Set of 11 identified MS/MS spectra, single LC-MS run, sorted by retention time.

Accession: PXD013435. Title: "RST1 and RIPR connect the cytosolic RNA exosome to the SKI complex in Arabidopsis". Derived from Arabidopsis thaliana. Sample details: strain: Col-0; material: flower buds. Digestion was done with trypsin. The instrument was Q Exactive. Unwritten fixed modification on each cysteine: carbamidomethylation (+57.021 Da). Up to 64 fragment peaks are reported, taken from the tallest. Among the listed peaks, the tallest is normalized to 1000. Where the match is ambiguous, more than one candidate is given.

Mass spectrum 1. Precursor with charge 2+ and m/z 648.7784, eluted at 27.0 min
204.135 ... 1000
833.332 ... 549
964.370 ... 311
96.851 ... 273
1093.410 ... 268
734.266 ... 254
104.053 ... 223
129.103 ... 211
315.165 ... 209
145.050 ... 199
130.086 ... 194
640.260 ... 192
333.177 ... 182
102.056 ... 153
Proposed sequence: RQCCEVMEGK (confidence 90%)
Chemical formula: C49H85N17O18S3
Marked peaks:
y2 +GK	204.135
y3 +E	333.177
b5	734.266
b6 +V	833.332
b7 +M	964.370
b8 +E	1093.410
y1-H2O	129.103
y1-NH3	130.086
y3-H2O	315.165
prec-NH3(2+)	640.260
imm E	102.056
imm M	104.053

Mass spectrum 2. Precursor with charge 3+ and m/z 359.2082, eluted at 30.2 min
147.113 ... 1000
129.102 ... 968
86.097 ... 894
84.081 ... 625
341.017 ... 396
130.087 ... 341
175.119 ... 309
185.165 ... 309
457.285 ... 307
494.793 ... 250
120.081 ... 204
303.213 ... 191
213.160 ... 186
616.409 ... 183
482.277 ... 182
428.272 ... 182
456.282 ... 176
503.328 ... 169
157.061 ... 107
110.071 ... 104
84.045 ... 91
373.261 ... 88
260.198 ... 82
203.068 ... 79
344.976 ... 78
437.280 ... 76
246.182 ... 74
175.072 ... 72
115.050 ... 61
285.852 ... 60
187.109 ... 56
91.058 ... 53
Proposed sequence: SDEKLSIKR (confidence 99%)
Chemical formula: C45H82N14O16
Marked peaks:
y1 +R	175.119
y2 +K	303.213
y4 +SI	503.328
y5 +L	616.409
y7(2+) +EK	437.280
y8(2+) +D	494.793
b2 +SD	203.068
y7-H2O(2+)	428.272
a2	175.072
imm E-H2O	84.045
imm K-NH3	84.081
imm L/I	86.097

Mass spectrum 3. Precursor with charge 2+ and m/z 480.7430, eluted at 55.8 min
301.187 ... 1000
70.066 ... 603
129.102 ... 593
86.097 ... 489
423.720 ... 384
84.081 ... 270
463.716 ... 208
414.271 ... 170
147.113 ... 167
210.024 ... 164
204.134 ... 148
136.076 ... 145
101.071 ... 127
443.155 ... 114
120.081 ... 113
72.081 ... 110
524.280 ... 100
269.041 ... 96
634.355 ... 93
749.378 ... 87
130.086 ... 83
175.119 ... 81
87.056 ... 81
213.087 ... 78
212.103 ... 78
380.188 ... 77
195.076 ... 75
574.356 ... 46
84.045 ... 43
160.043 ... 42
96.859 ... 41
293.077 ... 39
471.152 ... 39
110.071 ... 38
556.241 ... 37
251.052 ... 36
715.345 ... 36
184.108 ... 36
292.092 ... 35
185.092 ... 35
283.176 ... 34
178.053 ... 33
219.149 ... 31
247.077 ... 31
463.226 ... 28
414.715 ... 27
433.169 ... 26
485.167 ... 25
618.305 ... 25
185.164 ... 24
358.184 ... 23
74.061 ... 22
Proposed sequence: NPDGYLPGK (confidence 99%)
Chemical formula: C43H65N11O14
Marked peaks:
y1 +K	147.113
y2 +G	204.134
y3 +P	301.187
y4 +L	414.271
y6 +GY	634.355
y7 +D	749.378
y8(2+) +P	423.720
b2 +NP	212.103
y1-H2O	129.102
y1-NH3	130.086
y3-H2O	283.176
y8-H2O(2+)	414.715
b2-NH3	195.076
a1	87.056
a2	184.108
internal-PD-CO	185.092
internal-PD	213.087
internal-PDGY	433.169
imm P	70.066
imm K-NH3	84.081
imm L/I	86.097
imm Y	136.076

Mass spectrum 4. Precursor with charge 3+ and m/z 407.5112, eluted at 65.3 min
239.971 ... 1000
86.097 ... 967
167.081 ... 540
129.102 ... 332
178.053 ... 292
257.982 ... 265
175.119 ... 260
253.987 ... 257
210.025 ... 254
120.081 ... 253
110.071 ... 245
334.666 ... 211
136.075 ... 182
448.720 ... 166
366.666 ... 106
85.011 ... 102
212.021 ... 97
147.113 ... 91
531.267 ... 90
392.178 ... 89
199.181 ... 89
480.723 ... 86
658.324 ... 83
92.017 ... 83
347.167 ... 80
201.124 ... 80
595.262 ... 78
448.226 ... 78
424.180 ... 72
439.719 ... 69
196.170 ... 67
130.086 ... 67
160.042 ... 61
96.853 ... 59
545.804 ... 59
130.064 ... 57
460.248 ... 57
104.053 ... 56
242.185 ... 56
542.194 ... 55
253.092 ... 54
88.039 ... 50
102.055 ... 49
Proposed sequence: EMLDHM(+15.99)SWR (confidence 99%)
Chemical formula: C51H77N15O16S2
Marked peaks:
y1 +R	175.119
y3 +SW	448.226
y4 +M(+15.99)	595.262
y5(2+) +H	366.666
y6(2+) +D	424.180
y7(2+) +L	480.723
y4-CH4SO	531.267
y5-CH4SO(2+)	334.666
y6-CH4SO(2+)	392.178
y7-CH4SO(2+)	448.720
a1	102.055
imm L/I	86.097
imm D	88.039
imm M	104.053
imm H	110.071

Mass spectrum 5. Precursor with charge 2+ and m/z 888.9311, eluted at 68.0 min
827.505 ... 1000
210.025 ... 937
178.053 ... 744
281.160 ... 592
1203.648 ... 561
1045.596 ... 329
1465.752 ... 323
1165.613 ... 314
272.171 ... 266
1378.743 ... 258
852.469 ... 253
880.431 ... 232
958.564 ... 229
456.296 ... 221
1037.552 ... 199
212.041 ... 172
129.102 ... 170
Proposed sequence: NNDETSASMPSVQLKR (confidence 90%)
Chemical formula: C71H121N23O28S
Marked peaks:
y7	827.505
y8 +M	958.564
y9 +S	1045.596
y11 +SA	1203.648
prec-NH3(2+)	880.431

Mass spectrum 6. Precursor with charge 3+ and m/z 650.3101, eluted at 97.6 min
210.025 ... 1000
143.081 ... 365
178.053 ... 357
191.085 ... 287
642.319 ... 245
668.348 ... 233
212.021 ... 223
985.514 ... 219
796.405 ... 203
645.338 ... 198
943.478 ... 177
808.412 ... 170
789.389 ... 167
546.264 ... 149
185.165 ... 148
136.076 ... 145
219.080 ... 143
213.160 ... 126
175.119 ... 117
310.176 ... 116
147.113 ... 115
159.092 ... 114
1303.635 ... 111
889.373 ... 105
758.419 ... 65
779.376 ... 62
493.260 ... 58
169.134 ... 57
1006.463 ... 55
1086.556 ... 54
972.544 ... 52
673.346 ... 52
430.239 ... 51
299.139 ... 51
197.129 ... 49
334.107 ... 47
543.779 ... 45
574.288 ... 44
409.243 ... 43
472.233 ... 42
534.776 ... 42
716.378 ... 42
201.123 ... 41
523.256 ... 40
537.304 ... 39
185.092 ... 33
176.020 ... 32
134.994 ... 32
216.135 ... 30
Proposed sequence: SMDPSKSSSVFQMQVYK (confidence 99%)
Chemical formula: C84H133N21O28S2
Marked peaks:
y1 +K	147.113
y2 +Y	310.176
y3 +V	409.243
y4 +Q	537.304
y5 +M	668.348
y6 +Q	796.405
y7 +F	943.478
y7(2+)	472.233
y11	1303.635
y12(2+) +K	716.378
y14(2+) +PS	808.412
b2 +SM	219.080
b3 +D	334.107
b10	1006.463
y6-NH3	779.376
b9-H2O	889.373
a2	191.085
imm Y	136.076

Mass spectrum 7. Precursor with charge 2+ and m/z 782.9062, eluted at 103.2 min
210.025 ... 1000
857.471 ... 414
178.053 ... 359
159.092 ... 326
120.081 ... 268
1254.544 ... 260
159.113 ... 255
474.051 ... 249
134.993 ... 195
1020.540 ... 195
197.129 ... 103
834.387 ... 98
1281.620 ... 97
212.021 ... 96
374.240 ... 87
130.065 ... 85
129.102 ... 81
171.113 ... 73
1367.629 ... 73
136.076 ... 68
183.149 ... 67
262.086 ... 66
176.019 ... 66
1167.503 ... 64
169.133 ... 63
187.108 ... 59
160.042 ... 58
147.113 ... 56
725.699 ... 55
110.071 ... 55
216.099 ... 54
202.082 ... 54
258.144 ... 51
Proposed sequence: GLLTCYPDATVGVAK (confidence 90%)
Chemical formula: C69H113N17O22S
Marked peaks:
y1 +K	147.113
y4 +GVA	374.240
y9	857.471
y10 +Y	1020.540
y12 +TC	1281.620
b2 +GL	171.113
y1-H2O	129.102
imm Y	136.076

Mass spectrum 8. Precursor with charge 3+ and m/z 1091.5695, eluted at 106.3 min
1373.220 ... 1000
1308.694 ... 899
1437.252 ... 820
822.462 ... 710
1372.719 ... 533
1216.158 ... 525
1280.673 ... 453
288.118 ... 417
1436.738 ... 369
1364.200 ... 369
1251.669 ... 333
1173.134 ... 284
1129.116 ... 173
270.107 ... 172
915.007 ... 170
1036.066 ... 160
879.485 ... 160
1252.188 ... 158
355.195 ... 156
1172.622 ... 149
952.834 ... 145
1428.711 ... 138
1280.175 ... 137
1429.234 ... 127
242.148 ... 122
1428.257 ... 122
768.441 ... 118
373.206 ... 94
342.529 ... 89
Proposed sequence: ESAIQQGGASSSVLEANPPPRESIVPVVNPSR (confidence 90%)
Chemical formula: C139H230N42O49
Marked peaks:
y7	768.441
y15(2+)	822.462
y16(2+) +N	879.485
y17(2+) +A	915.007
y19(2+) +LE	1036.066
y21(2+) +SV	1129.116
y22(2+) +S	1172.622
y23(2+) +S	1216.158
y24(2+) +A	1251.669
y25(2+) +G	1280.175
y26(2+) +G	1308.694
y27(2+) +Q	1372.719
y28(2+) +Q	1436.738
b3 +ESA	288.118
y27-NH3(2+)	1364.200
b3-H2O	270.107
internal-IQ	242.148
y22(2+) iso1	1173.134
y27(2+) iso1	1373.220
y28(2+) iso1	1437.252

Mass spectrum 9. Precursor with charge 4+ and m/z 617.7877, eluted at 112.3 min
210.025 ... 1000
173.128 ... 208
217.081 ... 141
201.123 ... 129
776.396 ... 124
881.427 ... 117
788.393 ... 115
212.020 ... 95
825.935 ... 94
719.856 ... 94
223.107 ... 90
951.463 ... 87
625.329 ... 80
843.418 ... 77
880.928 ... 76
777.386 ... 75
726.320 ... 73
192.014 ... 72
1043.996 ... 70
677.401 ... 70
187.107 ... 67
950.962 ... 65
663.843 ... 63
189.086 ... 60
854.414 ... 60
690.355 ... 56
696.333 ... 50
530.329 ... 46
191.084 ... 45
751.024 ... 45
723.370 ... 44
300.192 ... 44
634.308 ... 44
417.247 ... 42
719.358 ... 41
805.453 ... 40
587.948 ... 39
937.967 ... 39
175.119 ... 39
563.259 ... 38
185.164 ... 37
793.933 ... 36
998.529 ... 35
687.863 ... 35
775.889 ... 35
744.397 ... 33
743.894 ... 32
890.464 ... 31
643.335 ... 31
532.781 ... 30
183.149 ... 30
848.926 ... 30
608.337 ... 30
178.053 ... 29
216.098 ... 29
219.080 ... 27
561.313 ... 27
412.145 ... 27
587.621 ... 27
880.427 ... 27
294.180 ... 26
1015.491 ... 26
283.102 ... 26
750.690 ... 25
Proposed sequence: MSYGESQMLDKAFYEEEVRR (confidence 90%)
Chemical formula: C106H162N28O36S2
Marked peaks:
y1 +R	175.119
y10(2+)	663.843
y13(2+) +MLD	843.418
y15(2+) +SQ	950.962
y15(3+)	634.308
y16(2+) +E	1015.491
y17(2+) +G	1043.996
y17(3+)	696.333
y18(3+) +Y	750.690
b2 +MS	219.080
a2	191.084
y18(3+) iso1	751.024
y15(2+) iso1	951.463

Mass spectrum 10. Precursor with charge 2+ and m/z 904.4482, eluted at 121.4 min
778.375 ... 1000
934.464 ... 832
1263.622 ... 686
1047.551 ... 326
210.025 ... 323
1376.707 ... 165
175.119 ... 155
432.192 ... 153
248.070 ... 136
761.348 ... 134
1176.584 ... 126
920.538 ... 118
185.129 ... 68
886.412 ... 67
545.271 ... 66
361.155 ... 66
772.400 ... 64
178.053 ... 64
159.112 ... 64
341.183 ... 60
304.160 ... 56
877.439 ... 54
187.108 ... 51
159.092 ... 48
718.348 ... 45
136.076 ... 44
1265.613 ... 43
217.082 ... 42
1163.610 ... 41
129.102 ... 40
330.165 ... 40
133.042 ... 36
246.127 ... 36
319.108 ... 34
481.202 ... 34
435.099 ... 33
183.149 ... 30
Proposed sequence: IASCISEIGVPFTEER (confidence 99%)
Chemical formula: C78H126N20O27S
Marked peaks:
y1 +R	175.119
y2 +E	304.160
y6	778.375
y7 +V	877.439
y8 +G	934.464
y9 +I	1047.551
y10 +E	1176.584
y11 +S	1263.622
y12 +I	1376.707
b2 +IA	185.129
b4 +SC	432.192
b5 +I	545.271
b7 +SE	761.348
internal-SE	217.082
internal-SC	248.070
internal-ASC	319.108
internal-ISE	330.165
internal-SCI	361.155
imm C(cam)	133.042

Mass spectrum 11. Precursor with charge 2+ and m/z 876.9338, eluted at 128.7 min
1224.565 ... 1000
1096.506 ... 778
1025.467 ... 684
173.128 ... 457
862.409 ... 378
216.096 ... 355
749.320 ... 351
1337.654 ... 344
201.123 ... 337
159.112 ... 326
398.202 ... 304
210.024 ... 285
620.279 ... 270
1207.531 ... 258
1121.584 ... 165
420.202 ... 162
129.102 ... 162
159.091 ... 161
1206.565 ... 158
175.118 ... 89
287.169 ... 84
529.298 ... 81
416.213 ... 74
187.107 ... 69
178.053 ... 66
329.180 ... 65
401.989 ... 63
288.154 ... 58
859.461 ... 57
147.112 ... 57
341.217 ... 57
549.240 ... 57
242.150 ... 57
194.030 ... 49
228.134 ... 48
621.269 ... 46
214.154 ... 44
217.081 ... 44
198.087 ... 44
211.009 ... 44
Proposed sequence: SLSQIQAYIEAENMR (confidence 99%)
Chemical formula: C74H121N21O26S
Marked peaks:
y1 +R	175.118
y3 +NM	420.202
y4 +E	549.240
y5 +A	620.279
y6 +E	749.320
y7 +I	862.409
y8 +Y	1025.467
y9 +A	1096.506
y10 +Q	1224.565
y11 +I	1337.654
b2 +SL	201.123
b3 +S	288.154
b4 +Q	416.213
b5 +I	529.298
y10-H2O	1206.565
y10-NH3	1207.531
b4-H2O	398.202
a2	173.128
internal-SQ-H2O	198.087
internal-QI-CO	214.154
internal-SQ	216.096
internal-QI	242.150
internal-LSQ	329.180